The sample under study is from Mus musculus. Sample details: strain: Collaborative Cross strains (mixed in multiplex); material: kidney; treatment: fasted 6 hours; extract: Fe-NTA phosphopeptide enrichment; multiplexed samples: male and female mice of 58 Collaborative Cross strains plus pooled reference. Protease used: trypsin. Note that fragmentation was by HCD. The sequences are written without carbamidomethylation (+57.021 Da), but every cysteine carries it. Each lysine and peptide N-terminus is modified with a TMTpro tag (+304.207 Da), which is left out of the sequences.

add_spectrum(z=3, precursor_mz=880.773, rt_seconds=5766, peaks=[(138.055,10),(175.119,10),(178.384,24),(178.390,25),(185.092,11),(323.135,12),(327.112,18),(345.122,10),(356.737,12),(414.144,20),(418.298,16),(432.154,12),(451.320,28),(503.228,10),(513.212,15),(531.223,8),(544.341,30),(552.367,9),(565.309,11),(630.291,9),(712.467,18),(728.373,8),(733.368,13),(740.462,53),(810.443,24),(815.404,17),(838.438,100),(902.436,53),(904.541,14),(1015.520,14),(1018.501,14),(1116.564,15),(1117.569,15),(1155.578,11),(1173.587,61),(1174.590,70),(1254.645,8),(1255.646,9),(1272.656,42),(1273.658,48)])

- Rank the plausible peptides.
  {"LGS[+79.9663]PVPSCSVVGTISSYYVQR": "secure"}

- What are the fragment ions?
  b5+ at 838.438 | y10+ isotope at 1174.590 | y10+ at 1173.587 | y7+ at 902.436 | b5-H3PO4+ at 740.462 | y11+ isotope at 1273.658 | y11+ at 1272.656 | b3-H3PO4+ at 544.341 | a5+ at 810.443 | internal PSC-H2O at 327.112 | y6+ at 815.404 | b1+ at 418.298 | y9+ isotope at 1117.569 | y9+ at 1116.564 | y8+ at 1015.520 | internal PSCS at 432.154 | y4+ at 565.309 | y10-H2O+ at 1155.578 | internal PS at 185.092 | y1+ at 175.119 | internal PSC at 345.122 | internal PSCSVV at 630.291 | y11-H2O+ isotope at 1255.646 | internal PSCSV at 531.223 | y11-H2O+ at 1254.645 | y5+ at 728.373

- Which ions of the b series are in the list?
  b1 and b5.

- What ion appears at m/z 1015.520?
  m/z: 1015.520 | Ion: y8+ | Description: the last 8 residues (ISSYYVQR), charge 1+